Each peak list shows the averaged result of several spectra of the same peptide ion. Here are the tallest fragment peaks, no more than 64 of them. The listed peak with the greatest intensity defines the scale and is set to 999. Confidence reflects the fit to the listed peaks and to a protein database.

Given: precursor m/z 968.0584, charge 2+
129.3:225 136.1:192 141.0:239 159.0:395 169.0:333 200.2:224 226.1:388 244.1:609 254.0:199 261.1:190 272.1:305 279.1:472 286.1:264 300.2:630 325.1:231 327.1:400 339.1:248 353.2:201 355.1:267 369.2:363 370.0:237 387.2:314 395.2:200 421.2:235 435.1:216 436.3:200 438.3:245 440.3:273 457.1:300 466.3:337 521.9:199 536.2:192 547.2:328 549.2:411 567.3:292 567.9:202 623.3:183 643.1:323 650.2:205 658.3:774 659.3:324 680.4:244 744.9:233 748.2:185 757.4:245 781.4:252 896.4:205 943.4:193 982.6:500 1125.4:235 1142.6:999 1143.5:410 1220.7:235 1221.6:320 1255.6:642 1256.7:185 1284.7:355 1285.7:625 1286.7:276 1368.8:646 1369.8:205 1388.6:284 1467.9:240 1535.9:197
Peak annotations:
m/z 457.1: y5
m/z 982.6: y10
m/z 1142.6: y11 +C[Carbamidomethyl]
m/z 1255.6: y12 +I
m/z 1368.8: y13 +L
m/z 1467.9: y14 +V
m/z 272.1: b3 +LTG
m/z 369.2: b4 +P
m/z 567.3: b6 +VV
m/z 680.4: b7 +L
m/z 226.1: y2-H2O
m/z 244.1: y2 or a3
m/z 440.3: a5 or y5-NH3
m/z 1143.5: y11 13C
m/z 1256.7: y12 13C
m/z 1369.8: y13 13C
Top hit: LTGPVVLIC[Carbamidomethyl]GQNLLAAAPK
Estimated probability: 99%
Modified residues: carbamidomethylation on C9 | Calculated monoisotopic mass: 1934.1023 Da

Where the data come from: Species of origin: Zea mays. Fragmentation = HCD. The fragment scans are low resolution (about ±0.5 m/z).